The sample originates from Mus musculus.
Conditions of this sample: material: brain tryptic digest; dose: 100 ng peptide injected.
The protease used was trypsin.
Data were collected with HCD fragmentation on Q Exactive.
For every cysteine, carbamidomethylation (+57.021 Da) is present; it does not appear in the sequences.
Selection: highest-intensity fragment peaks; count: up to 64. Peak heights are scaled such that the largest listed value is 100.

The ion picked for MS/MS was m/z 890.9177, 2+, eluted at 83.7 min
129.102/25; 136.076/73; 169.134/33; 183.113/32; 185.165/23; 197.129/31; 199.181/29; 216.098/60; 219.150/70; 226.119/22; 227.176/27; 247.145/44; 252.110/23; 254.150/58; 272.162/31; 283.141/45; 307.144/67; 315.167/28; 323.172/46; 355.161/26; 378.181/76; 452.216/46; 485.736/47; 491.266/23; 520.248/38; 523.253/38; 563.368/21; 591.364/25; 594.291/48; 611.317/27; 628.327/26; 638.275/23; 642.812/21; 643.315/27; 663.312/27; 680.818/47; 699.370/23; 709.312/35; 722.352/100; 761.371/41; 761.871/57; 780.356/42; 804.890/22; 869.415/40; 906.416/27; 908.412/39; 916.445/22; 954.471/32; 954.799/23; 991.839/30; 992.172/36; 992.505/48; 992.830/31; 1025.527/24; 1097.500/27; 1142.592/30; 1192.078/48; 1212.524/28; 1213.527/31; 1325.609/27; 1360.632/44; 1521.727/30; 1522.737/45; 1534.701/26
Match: FVSSPEEVMDVIDEGK (confidence 60%)
Peaks accounted for: 906.416 = y8, 1360.632 = y12, 680.818 = y12++, 1534.701 = y14, 247.145 = b2, 129.102 = y1-H2O, 315.167 = y3-H2O, 219.150 = a2